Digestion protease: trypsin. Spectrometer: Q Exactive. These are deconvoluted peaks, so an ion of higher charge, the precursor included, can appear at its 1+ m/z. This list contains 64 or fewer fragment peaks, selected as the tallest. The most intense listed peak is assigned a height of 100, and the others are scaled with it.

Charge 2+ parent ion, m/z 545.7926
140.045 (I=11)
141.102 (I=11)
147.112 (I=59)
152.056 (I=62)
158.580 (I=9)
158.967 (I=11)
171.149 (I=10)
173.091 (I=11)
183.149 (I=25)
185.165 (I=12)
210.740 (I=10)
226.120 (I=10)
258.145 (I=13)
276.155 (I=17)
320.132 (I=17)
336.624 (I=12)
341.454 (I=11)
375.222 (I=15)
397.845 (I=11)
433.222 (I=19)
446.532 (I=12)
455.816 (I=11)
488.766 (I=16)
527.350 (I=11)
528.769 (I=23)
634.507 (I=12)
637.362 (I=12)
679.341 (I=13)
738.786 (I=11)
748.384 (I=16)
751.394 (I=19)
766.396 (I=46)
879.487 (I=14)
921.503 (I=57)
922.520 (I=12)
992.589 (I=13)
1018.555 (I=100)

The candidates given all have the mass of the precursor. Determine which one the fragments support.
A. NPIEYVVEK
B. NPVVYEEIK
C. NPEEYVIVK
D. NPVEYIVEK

NPIEYVVEK, candidate A.

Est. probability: 0.99
Annotated peaks:
147.112	y1
258.145	y2-H2O
276.155	y2
375.222	y3
488.766	y8²⁺
637.362	y5
748.384	y6-H2O
766.396	y6
879.487	y7